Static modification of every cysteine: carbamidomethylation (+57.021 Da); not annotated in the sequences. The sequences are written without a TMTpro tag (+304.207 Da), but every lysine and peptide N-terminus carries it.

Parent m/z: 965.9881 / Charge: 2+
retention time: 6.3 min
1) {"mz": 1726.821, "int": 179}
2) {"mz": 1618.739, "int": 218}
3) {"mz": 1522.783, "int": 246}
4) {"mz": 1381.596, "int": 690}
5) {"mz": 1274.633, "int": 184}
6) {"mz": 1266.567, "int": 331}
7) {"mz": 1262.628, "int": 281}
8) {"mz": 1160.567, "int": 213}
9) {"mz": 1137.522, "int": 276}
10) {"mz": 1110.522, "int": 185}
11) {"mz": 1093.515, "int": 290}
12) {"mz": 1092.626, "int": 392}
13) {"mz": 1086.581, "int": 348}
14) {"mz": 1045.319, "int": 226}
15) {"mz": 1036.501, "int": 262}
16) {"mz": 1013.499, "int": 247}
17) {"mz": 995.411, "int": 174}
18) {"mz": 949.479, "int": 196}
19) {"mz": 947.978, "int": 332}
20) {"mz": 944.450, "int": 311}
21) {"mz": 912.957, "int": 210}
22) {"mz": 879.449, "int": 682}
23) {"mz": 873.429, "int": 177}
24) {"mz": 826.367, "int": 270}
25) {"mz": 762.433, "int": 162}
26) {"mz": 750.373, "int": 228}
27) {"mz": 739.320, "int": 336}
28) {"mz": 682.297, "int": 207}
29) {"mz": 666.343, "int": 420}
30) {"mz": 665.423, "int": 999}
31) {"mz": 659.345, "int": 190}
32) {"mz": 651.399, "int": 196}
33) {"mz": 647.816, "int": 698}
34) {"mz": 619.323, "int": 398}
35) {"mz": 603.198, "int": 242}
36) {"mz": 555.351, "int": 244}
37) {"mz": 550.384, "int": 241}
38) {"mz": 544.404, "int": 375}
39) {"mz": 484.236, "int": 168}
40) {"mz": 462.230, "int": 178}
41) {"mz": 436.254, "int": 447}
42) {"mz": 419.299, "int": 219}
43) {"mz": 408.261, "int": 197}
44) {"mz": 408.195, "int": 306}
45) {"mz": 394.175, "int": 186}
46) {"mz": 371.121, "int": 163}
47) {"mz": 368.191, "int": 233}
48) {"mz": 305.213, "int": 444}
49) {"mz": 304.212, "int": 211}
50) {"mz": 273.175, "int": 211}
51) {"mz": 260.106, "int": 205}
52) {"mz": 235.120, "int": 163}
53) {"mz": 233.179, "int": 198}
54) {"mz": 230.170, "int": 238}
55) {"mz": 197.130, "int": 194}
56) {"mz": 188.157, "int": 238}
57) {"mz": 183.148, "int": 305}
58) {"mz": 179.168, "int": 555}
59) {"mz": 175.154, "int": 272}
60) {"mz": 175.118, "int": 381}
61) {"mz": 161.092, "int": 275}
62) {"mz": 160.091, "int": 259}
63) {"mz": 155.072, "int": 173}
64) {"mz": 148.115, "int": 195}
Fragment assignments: 550.384 (y(2)), 665.423 (y(3)), 436.254 (b(1)), 666.343 (b(3)), 826.367 (b(4)), 1036.501 (b(6)), 1266.567 (b(8)), 1381.596 (b(9)), 762.433 (y(4)-H2O), 408.261 (a(1)), 305.213 (intact tag)
Possible peptides:
1) METCPLDDDVK - confident, 99%
Matched intensity: 24%; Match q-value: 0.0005; Protein: Utrophin (UTRN, P46939); Residues: 444-454; Taxon: Homo sapiens; Observed mass: 1929.962 Da; Residues the ladder does not order: E2-T3, P5-L6, V10-K11

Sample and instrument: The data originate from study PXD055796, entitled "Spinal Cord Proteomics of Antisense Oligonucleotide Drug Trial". The specimen is from Homo sapiens. The sample: run type: fraction series; material: spinal cord tissue; extract: high-pH reversed-phase peptide fraction; fraction: 49. Digestion enzyme: trypsin. The peptide ions were fragmented by HCD; the mass spectrometer was Orbitrap Astral.